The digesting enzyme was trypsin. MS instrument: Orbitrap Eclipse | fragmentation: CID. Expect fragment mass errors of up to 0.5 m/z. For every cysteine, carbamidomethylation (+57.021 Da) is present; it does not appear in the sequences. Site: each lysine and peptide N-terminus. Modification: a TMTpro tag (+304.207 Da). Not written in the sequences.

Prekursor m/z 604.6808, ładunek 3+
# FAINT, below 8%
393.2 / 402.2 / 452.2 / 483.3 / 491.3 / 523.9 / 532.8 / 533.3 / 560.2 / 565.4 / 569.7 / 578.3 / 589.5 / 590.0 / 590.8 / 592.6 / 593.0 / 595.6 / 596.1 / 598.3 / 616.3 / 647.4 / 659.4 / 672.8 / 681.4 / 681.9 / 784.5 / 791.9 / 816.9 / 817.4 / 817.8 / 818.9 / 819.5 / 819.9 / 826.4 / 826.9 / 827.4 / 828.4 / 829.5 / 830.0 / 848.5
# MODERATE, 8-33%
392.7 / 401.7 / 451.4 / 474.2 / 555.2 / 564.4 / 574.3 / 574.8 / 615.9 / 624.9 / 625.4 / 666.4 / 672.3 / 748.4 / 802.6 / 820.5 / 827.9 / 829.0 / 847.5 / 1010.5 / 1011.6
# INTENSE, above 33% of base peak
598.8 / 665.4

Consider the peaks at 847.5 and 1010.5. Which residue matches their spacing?
The separation is 163.0, consistent with tyrosine (Y) at residue mass 163.1.

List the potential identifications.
{"WGAEVYHTLK": "99%"}

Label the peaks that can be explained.
451.4 [y1], 564.4 [y2], 665.4 [y3], 802.6 [y4], 401.7 [y4++], 483.3 [y5++], 532.8 [y6++], 491.3 [b1], 748.4 [b4], 847.5 [b5], 1010.5 [b6], 574.3 [b7++], 624.9 [b8++], 681.4 [b9++], 784.5 [y4-H2O], 829.5 [b5-H2O], 615.9 [b8-H2O++], 672.3 [b9-H2O++], 598.8 [parent-H2O+++], 452.2 [y1 13C], 565.4 [y2 13C], 666.4 [y3 13C], 848.5 [b5 13C], 1011.6 [b6 13C]